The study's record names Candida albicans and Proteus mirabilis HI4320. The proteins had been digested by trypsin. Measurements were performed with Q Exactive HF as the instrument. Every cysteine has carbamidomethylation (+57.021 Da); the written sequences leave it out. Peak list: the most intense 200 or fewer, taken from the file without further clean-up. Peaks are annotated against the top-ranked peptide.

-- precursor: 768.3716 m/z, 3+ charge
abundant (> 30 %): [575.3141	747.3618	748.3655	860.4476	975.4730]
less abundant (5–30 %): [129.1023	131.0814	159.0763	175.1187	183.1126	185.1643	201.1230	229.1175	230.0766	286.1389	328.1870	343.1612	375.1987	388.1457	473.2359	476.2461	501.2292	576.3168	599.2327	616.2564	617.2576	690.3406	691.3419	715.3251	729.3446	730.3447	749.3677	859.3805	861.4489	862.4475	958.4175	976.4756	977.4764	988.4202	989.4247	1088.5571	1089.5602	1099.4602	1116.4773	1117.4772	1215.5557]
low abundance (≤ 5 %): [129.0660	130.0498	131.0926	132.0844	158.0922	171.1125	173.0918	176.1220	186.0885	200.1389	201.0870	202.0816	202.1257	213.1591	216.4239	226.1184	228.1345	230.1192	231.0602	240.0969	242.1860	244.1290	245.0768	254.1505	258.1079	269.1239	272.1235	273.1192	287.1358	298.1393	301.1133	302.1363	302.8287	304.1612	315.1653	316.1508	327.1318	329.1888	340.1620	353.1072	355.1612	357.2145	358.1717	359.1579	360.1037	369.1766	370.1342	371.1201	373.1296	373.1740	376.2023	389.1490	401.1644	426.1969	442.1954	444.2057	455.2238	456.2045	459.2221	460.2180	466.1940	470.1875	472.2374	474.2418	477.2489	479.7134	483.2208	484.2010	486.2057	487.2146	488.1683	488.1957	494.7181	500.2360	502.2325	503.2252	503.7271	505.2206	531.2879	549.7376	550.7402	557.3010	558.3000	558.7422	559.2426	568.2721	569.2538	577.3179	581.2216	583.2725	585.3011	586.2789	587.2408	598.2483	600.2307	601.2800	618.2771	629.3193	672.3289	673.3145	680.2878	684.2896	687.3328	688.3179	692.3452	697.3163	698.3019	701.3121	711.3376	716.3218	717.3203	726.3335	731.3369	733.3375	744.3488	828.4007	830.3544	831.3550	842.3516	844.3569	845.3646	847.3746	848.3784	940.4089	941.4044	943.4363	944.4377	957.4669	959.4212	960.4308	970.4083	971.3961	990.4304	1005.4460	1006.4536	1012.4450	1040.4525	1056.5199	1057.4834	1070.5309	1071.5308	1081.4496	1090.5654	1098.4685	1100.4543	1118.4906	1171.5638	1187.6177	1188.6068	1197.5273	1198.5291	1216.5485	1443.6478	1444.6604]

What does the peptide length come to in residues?
Its length is 21 residues.

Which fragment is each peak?
y1 +R 175.1187, y2 +E 304.1612, y3 +A 375.1987, y4 +T 476.2461, y5 +V 575.3141, y6 +D 690.3406, y7 +G 747.3618, y8 +I 860.4476, y9 +D 975.4730, y10 +L 1088.5571, y11 +V 1187.6177, b2 +SA 159.0763, b3 +N 273.1192, b4 +D 388.1457, b5 +I 501.2292, b6 +K 629.3193, b6 2+ 315.1653, b7 +D 744.3488, b8 +D 859.3805, b9 +E 988.4202, b9 2+ 494.7181, b10 +Q 1116.4773, b10 2+ 558.7422, b11 +V 1215.5557, b13 +LD 1443.6478, y1-NH3 158.0922, y2-NH3 287.1358, y3-NH3 358.1717, y4-NH3 459.2221, y5-H2O 557.3010, y6-H2O 672.3289, y6-NH3 673.3145, y7-H2O 729.3446, y9-H2O 957.4669, b4-H2O 370.1342, b4-NH3 371.1201, b5-H2O 483.2208, b5-NH3 484.2010, b7-H2O 726.3335, b8-NH3 842.3516, b9-H2O 970.4083, b9-NH3 971.3961, b9-NH3 2+ 486.2057, b10-H2O 1098.4685, b10-NH3 1099.4602, b10-H2O 2+ 549.7376, b11-H2O 1197.5273, b11-NH3 1198.5291, a2 131.0814, a5 473.2359, a9 960.4308, internal-IG 171.1125, internal-TA 173.0918, internal-VT-H2O 183.1126, internal-VL-CO 185.1643, internal-AN 186.0885, internal-QV-CO 200.1389, internal-AE 201.0870, internal-VT 201.1230, internal-ND-CO 202.0816, internal-VL 213.1591, internal-QV 228.1345, internal-DI 229.1175, internal-ND 230.0766, internal-DD 231.0602, internal-EQ-H2O 240.0969, internal-IK 242.1860, internal-KD 244.1290, internal-DE 245.0768, internal-EQ 258.1079, internal-GDV 272.1235, internal-DIG 286.1389, internal-DVT-H2O 298.1393, internal-AND 301.1133, internal-TAE 302.1363, internal-DVT 316.1508, internal-VLD 328.1870, internal-NDI 343.1612, internal-DIK 357.2145, internal-KDD 359.1579, internal-DDE 360.1037, internal-GDVT 373.1740, internal-DIGD 401.1644, internal-DIKD 472.2374, internal-KDDE 488.1957, a2 M+1 132.0844, y1 M+1 176.1220, internal-VT M+1 202.1257, internal-DI M+1 230.1192, internal-VLD M+1 329.1888, y3 M+1 376.2023, b4 M+1 389.1490, a5 M+1 474.2418, y4 M+1 477.2489, b5 M+1 502.2325, y5-H2O M+1 558.3000, b10 2+ M+1 559.2426, y5 M+1 576.3168, y5 M+2 577.3179, y6 M+1 691.3419, y6 M+2 692.3452, y7-H2O M+1 730.3447, y7 M+1 748.3655, y7 M+2 749.3677, y8 M+1 861.4489, y8 M+2 862.4475, y9 M+1 976.4756, y9 M+2 977.4764, b9 M+1 989.4247, b9 M+2 990.4304, y10 M+1 1089.5602, y10 M+2 1090.5654, b10-NH3 M+1 1100.4543, b10 M+1 1117.4772, b11 M+1 1216.5485, b13 M+1 1444.6604

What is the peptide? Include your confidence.
SANDIKDDEQVLDIGDVTAER
Est. probability: 0.99
Next best: -

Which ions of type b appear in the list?
b2, b3, b4, b5, b6, b7, b8, b9, b10, b11 and b13.

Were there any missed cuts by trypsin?
n = 1; after K6.

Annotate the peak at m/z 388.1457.
The m/z 388.1457 peak is b4, meaning the first 4 residues (SAND), charge 1+.